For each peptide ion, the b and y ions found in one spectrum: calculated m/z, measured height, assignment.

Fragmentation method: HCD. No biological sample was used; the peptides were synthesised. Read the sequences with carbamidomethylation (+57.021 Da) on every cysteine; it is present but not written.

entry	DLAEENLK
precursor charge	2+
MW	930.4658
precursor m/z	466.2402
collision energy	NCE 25
147.113 (20) [y1+]
229.118 (340) [b2+]
260.197 (10) [y2+]
300.155 (50) [b3+]
352.185 (30) [y6++]
374.240 (30) [y3+]
408.727 (20) [y7++]
503.282 (90) [y4+]
632.325 (250) [y5+]
703.362 (999) [y6+]

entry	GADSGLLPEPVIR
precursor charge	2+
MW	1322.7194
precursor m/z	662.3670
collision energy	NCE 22
175.119 (10) [y1+]
244.093 (10) [b3+]
331.125 (30) [b4+]
388.146 (30) [b5+]
484.324 (40) [y4+]
501.230 (180) [b6+]
613.367 (10) [y5+]
614.314 (450) [b7+]
710.420 (999) [y6+]
823.504 (240) [y7+]
840.410 (20) [b9+]
936.588 (40) [y8+]
993.609 (40) [y9+]

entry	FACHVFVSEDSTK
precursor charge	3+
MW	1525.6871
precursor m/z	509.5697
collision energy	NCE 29
147.113 (100) [y1+]
219.113 (120) [b2+]
248.160 (50) [y2+]
258.605 (30) [b4++]
308.139 (70) [b5++]
333.651 (50) [y6++]
335.193 (160) [y3+]
379.143 (30) [b3+]
381.673 (110) [b6++]
383.185 (20) [y7++]
431.207 (10) [b7++]
450.219 (210) [y4+]
474.723 (20) [b8++]
516.202 (190) [b4+]
574.783 (220) [y10++]
579.262 (160) [y5+]
615.271 (350) [b5+]
654.798 (370) [y11++]
666.294 (999) [y6+]
690.317 (480) [y12++]
762.339 (350) [b6+]
765.362 (410) [y7+]
861.408 (50) [b7+]
912.431 (360) [y8+]
1011.499 (130) [y9+]
1148.558 (30) [y10+]

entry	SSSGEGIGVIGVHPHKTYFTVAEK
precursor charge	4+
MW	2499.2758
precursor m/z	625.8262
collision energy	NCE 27
147.113 (120) [y1+]
175.071 (350) [b2+]
276.155 (20) [y2+]
347.193 (50) [y3+]
448.167 (60) [b5+]
538.619 (40) [y14+++]
543.795 (40) [y9++]
547.309 (30) [y5+]
576.314 (130) [y15+++]
609.337 (30) [y16+++]
612.325 (30) [y10++]
618.273 (30) [b7+]
628.344 (490) [y17+++]
660.851 (150) [y11++]
666.039 (70) [y18+++]
675.294 (30) [b8+]
685.046 (270) [y19+++]
694.377 (50) [y6+]
728.060 (60) [y20+++]
729.380 (110) [y12++]
747.067 (150) [y21+++]
774.363 (30) [b9+]
776.078 (290) [y22+++]
778.915 (50) [y13++]
785.397 (30) [b23+++]
807.425 (559) [y14++]
857.440 (70) [y7+]
863.967 (729) [y15++]
913.502 (90) [y16++]
942.012 (999) [y17++]
958.488 (90) [y8+]
998.554 (40) [y18++]
1027.065 (190) [y19++]
1320.695 (60) [y11+]

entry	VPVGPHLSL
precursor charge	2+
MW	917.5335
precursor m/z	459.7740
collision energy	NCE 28
132.102 (30) [y1+]
197.128 (180) [b2+]
219.134 (120) [y2+]
294.169 (40) [b6++]
296.197 (20) [b3+]
332.218 (20) [y3+]
350.711 (30) [b7++]
361.713 (10) [y7++]
394.227 (40) [b8++]
410.240 (999) [y8++]
469.277 (30) [y4+]
566.330 (50) [y5+]
587.330 (80) [b6+]
623.351 (250) [y6+]
700.414 (30) [b7+]
722.420 (230) [y7+]
787.446 (10) [b8+]
819.472 (200) [y8+]

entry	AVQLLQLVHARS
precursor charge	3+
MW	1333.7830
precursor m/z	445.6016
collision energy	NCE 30
106.050 (619) [y1+]
171.113 (582) [b2+]
235.627 (139) [y4++]
262.151 (114) [y2+]
299.171 (253) [b3+]
333.188 (266) [y3+]
341.703 (76) [y6++]
405.733 (278) [y7++]
462.275 (632) [y8++]
470.247 (822) [y4+]
518.817 (405) [y9++]
569.315 (999) [y5+]
582.846 (266) [y10++]
682.399 (822) [y6+]
810.458 (619) [y7+]
923.542 (468) [y8+]

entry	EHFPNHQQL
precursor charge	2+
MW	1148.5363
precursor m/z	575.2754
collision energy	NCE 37
132.102 (50) [y1+]
260.160 (30) [y2+]
267.109 (999) [b2+]
381.670 (30) [b6++]
414.177 (410) [b3+]
445.699 (40) [b7++]
525.278 (130) [y4+]
639.321 (30) [y5+]
736.374 (160) [y6+]
762.332 (20) [b6+]
883.442 (80) [y7+]
1020.501 (30) [y8+]

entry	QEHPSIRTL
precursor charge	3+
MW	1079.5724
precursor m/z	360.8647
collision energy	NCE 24
132.102 (70) [y1+]
233.150 (50) [y2+]
290.130 (10) [b5++]
343.713 (999) [y6++]
389.251 (549) [y3+]
395.167 (130) [b3+]
412.243 (160) [y7++]
476.764 (120) [y8++]
502.335 (280) [y4+]
579.252 (10) [b5+]
589.367 (390) [y5+]
686.420 (799) [y6+]